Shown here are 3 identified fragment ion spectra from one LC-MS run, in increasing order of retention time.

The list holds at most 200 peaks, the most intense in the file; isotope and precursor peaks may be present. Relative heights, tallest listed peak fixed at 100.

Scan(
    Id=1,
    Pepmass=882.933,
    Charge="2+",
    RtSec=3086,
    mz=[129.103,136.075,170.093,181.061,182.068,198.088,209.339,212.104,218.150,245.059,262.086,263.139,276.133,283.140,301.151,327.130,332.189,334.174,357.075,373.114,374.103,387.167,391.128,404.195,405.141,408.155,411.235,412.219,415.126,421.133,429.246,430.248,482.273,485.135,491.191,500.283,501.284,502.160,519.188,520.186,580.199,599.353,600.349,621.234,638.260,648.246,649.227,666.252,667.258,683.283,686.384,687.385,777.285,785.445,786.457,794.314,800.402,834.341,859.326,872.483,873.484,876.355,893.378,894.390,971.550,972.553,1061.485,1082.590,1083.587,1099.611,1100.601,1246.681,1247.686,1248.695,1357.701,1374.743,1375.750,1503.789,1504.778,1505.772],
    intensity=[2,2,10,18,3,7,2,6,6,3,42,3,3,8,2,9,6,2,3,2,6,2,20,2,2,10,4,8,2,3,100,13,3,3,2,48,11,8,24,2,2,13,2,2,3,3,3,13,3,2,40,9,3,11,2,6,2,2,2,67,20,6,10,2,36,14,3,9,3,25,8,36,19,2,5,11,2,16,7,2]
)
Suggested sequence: NM[Oxidation]EQFQVSVSVAPNAK (99%)
Molecular formula: C75H121N21O26S; Calculated mass: 1763.8512 Da; Share of listed intensity explained: 87%; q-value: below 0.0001; From protein: Inter-alpha-trypsin inhibitor heavy chain H4 (ITIH4, Q14624)
Assigned peaks: y1-H2O (129.103), b2-CH4SO (198.088), internal PN (212.104), y2 (218.150), b2-NH3 (245.059), b2 (262.086), internal QF (276.133), internal APN (283.140), b3-CH4SO (327.130), y3 (332.189), b3-H2O (373.114), b3-NH3 (374.103), b3 (391.128), internal QFQ (404.195), internal M[Oxidation]EQ (405.141), y4-H2O (411.235), y4-NH3 (412.219), y4 (429.246), y4 M+1 (430.248), a4 (491.191), y5 (500.283), y5 M+1 (501.284), b4-NH3 (502.160), b4 (519.188), y6 (599.353), a5 (638.260), b5-H2O (648.246), b5-NH3 (649.227), b5 (666.252), b5 M+1 (667.258), y7 (686.384), y7 M+1 (687.385), b6-NH3 (777.285), y8 (785.445), b6 (794.314), y9 (872.483), y9 M+1 (873.484), b7-NH3 (876.355), b7 (893.378), y10 (971.550), y10 M+1 (972.553), y11-NH3 (1082.590), y11-NH3 M+1 (1083.587), y11 (1099.611), y12 (1246.681), y12 M+1 (1247.686), y12 M+2 (1248.695), y13-NH3 (1357.701), y13 (1374.743), y13 M+1 (1375.750), y14 (1503.789)

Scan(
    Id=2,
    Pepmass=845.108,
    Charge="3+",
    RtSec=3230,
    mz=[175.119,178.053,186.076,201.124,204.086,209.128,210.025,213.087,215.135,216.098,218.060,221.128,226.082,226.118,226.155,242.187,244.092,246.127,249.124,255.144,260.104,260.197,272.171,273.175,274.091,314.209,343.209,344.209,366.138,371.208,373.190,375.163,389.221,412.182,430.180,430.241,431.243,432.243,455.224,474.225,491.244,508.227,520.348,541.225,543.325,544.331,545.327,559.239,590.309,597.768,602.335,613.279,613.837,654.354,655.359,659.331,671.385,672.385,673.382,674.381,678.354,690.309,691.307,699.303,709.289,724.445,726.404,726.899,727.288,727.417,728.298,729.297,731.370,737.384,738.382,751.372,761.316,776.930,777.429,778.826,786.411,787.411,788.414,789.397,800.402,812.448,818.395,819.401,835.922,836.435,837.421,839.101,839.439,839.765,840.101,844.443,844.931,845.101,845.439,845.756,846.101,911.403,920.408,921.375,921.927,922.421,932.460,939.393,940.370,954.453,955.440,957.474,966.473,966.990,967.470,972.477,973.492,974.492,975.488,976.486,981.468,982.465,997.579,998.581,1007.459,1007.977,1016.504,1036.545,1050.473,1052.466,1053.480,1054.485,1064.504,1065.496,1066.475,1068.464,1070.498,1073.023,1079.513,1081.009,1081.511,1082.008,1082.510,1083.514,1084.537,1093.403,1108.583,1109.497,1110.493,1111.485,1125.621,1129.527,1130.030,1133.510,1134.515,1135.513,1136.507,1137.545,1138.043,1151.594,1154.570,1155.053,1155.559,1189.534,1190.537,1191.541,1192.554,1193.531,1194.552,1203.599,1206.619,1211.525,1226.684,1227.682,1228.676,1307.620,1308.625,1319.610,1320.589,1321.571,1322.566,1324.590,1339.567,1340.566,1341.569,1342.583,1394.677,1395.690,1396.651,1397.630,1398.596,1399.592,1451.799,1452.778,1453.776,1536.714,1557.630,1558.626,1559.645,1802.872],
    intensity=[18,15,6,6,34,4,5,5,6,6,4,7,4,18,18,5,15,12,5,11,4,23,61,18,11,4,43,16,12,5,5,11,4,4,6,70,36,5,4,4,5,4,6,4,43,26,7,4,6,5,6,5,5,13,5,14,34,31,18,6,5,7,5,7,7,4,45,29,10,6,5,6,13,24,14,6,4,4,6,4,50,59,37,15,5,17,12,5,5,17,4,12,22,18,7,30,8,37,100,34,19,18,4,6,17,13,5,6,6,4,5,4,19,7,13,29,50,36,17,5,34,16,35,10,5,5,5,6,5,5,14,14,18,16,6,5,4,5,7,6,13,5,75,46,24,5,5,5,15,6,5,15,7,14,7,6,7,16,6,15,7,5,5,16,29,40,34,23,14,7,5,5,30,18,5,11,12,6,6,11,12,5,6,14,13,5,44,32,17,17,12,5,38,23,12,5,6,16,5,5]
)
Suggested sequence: KPYNVESYTPQTQGKYEFILK (99%)
Molecular formula: C118H177N27O35; Calculated mass: 2532.2900 Da; Share of listed intensity explained: 30%; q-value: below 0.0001; From protein: Complement component C8 beta chain (C8B, P07358)
Assigned peaks: b2-NH3 (209.128), b2 (226.155), y2-H2O (242.187), y2 (260.197), b3-H2O (371.208), internal PYN (375.163), b3 (389.221), internal PQTQ (455.224), b8++ (491.244), y4 (520.348), b5 (602.335), y10++ (613.837), internal PYNVES (690.309), internal PYNVES M+1 (691.307), y12++ (726.404), y12++ M+1 (726.899), b6 (731.370), y13++ (776.930), y13++ M+1 (777.429), b7-H2O (800.402), y6 (812.448), b7 (818.395), b7 M+1 (819.401), p-H2O+++ (839.101), p-NH3+++ (839.439), p+++ (845.101), p+++ M+1 (845.439), y16-H2O++ (957.474), y16++ (966.473), b8 (981.468), b8 M+1 (982.465), y8 (997.579), y8 M+1 (998.581), b17++ (1007.459), b9-H2O (1064.504), y18++ (1073.023), b18++ (1081.009), b18++ M+1 (1081.511), b18++ M+2 (1082.008), b9 (1082.510), b9 M+1 (1083.514), y9-NH3 (1108.583), y9 (1125.621), b19++ (1137.545), b19++ M+1 (1138.043), y19++ (1154.570), y10 (1226.684), y10 M+1 (1227.682), y10 M+2 (1228.676), b11 (1307.620), b11 M+1 (1308.625), y12 (1451.799), b13 (1536.714)

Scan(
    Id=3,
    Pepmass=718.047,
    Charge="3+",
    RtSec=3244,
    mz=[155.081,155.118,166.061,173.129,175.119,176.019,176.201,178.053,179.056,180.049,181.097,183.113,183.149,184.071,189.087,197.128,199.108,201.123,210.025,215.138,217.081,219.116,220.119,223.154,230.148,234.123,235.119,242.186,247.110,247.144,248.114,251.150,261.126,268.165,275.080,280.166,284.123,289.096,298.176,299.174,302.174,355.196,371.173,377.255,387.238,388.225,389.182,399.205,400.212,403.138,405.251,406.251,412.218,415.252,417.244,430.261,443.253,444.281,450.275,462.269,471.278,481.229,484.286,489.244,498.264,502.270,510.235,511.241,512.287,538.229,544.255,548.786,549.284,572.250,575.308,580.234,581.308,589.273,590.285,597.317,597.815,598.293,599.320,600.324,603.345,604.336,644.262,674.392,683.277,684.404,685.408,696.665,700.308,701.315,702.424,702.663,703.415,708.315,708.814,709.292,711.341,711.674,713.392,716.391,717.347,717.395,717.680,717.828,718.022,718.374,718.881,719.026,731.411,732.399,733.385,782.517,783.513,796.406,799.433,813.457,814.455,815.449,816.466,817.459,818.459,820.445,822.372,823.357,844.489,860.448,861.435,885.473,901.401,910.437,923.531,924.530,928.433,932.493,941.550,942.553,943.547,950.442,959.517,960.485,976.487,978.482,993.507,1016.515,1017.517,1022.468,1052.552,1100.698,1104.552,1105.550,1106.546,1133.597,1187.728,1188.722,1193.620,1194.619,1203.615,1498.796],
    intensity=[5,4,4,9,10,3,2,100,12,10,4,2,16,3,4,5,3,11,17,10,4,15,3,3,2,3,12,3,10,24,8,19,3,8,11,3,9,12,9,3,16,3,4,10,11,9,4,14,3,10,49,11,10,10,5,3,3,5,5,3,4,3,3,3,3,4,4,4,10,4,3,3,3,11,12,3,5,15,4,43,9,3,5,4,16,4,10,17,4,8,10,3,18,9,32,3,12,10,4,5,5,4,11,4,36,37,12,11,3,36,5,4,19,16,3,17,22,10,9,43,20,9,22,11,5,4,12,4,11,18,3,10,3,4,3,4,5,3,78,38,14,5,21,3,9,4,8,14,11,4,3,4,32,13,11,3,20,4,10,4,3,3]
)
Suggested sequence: EKLHGHVSAHPDILSLENR (90%)
Molecular formula: C93H150N30O29; Calculated mass: 2151.1185 Da; Share of listed intensity explained: 9%; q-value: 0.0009; From protein: Telomerase protein component 1 (TEP1, Q99973)
Assigned peaks: y1 (175.119), a2 (230.148), b10++ (548.786), b10++ M+1 (549.284), b11++ (597.317), b11++ M+1 (597.815), y6-H2O (713.392), y6 (731.411), y7 (844.489), b17++ (932.493), b9 (959.517), b11 (1193.620), b11 M+1 (1194.619)

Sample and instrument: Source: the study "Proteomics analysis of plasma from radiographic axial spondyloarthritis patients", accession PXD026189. The sample analysed here came from Homo sapiens. Sample conditions: material: depleted plasma; treatment: adalimumab; clinical group: axial spondyloarthritis, non-responder. Protein cleavage by trypsin. Measurements were performed with Q Exactive HF as the instrument.